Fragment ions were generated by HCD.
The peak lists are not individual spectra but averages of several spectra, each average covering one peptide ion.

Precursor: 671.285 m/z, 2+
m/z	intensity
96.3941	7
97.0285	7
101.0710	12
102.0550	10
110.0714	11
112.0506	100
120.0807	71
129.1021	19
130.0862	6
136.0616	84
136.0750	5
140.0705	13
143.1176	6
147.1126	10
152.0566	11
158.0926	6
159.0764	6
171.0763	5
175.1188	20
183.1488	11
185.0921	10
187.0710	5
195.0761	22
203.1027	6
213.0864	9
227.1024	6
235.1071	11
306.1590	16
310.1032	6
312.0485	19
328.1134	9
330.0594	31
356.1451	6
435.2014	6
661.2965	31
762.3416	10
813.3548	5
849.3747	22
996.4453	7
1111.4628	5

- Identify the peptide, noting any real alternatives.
  ETDFSTPEEMR, very strong, 99%

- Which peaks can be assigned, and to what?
  120.08 (imm. F); 661.30 (y5); 849.37 (y7); 175.12 (y1); 306.16 (y2); 762.34 (y6); 102.06 (a1); 213.09 (b2-H2O); 328.11 (b3-H2O); 996.45 (y8); 356.15 (internal-PEE); 435.20 (y3); 158.09 (y1-NH3); 203.10 (a2); 1111.46 (y9)

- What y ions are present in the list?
  y1, y2, y3, y5, y6, y7, y8 and y9.

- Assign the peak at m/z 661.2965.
  The ion y5 gives the peak at m/z 661.2965; it corresponds to the last 5 residues (PEEMR), charge 1+.